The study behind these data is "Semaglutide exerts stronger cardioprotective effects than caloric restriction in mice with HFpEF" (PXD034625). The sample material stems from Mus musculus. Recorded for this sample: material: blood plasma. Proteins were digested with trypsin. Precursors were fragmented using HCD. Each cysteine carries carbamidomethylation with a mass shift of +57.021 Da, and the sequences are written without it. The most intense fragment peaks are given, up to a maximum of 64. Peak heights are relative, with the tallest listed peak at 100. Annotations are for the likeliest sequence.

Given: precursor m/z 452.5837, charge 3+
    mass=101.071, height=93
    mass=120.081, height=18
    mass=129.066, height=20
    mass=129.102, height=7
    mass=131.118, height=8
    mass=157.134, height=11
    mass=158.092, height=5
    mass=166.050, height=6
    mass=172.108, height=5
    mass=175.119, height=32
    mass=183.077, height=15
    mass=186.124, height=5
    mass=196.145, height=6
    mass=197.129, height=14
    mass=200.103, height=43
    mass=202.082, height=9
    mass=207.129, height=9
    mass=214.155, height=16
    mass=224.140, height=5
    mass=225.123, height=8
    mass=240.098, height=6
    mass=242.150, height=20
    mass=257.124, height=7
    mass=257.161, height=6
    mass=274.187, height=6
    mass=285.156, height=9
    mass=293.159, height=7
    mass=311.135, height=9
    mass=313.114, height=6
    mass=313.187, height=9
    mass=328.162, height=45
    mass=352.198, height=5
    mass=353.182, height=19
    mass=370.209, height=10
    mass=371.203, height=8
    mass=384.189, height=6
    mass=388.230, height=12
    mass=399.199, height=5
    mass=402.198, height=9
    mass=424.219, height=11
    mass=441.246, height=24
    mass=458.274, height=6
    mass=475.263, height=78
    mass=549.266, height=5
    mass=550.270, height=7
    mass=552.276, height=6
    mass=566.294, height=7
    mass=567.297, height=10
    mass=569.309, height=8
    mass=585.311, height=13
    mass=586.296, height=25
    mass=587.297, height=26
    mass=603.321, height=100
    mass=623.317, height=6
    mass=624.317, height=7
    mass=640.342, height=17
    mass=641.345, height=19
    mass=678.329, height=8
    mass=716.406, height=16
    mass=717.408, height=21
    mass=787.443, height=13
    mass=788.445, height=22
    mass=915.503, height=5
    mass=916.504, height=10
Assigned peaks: [(603.32, "y_5"), (101.07, "immonium Q"), (475.26, "y_4"), (328.16, "b_3"), (200.10, "b_2"), (175.12, "y_1"), (586.30, "y_5-NH3"), (441.25, "b_4"), (242.15, "int(QI)"), (640.34, "b_6"), (214.16, "int(QI-CO)"), (716.41, "y_6"), (183.08, "b_2-NH3"), (585.31, "y_5-H2O"), (787.44, "y_7"), (388.23, "y_3"), (424.22, "b_4-NH3"), (370.21, "int(QQI)"), (311.14, "b_3-NH3"), (313.19, "int(IQA)"), (202.08, "int(SN)"), (569.31, "b_5"), (371.20, "y_3-NH3"), (293.16, "y_5-H2O++"), (257.12, "int(QQ)"), (257.16, "y_2-NH3"), (274.19, "y_2"), (552.28, "b_5-NH3"), (623.32, "b_6-NH3"), (172.11, "a_2"), (158.09, "y_1-NH3"), (915.50, "y_8")]
Possible sequences:
1) AQQIQALQSNVR [99%]
Modified residues: none | Chemical formula: C56H98N20O19 | Calculated mass: 1354.7317 Da | Mass error: -1.8 ppm | Share of listed intensity explained: 67% | From protein: Fibrinogen alpha chain (Fga, E9PV24) | Order not fixed by the main ion series: A1-Q2